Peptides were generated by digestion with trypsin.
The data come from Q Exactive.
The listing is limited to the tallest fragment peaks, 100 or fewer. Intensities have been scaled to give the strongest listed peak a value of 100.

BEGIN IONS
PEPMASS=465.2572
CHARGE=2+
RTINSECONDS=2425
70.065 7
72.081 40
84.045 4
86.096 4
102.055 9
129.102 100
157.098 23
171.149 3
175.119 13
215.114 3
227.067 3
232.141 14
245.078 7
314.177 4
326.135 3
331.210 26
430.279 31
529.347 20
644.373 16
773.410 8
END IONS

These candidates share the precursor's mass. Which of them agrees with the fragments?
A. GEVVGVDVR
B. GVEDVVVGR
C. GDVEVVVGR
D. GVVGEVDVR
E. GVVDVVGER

Chosen: B (GVEDVVVGR). Matches among the b and y ions: 2 for A, 8 for B, 5 for C, 3 for D and 3 for E.

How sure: 99%
Fragment matches: 72.081 is V immonium, 84.045 is E-18 immonium, 102.055 is E immonium, 129.102 is a_2, 157.098 is b_2, 175.119 is y_1, 215.114 is y_2-17, 227.067 is ED-18 internal, 232.141 is y_2, 245.078 is ED internal, 331.210 is y_3, 430.279 is y_4, 529.347 is y_5, 644.373 is y_6, 773.410 is y_7